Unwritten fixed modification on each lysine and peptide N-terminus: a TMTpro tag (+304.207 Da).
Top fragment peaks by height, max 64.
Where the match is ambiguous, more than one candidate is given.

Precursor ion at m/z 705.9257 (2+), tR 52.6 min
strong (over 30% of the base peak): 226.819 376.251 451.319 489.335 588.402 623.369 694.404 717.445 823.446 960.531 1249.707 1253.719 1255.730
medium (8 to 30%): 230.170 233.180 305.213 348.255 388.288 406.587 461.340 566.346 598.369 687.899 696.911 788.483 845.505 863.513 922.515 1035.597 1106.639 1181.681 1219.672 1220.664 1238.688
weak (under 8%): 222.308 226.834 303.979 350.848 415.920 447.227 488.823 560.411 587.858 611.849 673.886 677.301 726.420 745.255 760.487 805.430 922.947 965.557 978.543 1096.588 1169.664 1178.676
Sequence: unassigned
Measured neutral mass: 1409.837 Da

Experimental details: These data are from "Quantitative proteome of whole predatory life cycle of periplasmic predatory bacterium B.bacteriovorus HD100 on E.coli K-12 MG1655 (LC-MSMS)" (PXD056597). The specimen is from Bdellovibrio bacteriovorus HD100. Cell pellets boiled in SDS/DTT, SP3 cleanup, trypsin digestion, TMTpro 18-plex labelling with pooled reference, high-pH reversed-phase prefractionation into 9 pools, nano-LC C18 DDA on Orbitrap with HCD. The sample: strain: HD100 and K-12 MG1655; material: cell pellet; genotype: wild type; medium: Ca/HEPES buffer. The protease used was trypsin. The mass spectrometer used for acquisition was Orbitrap Fusion Lumos.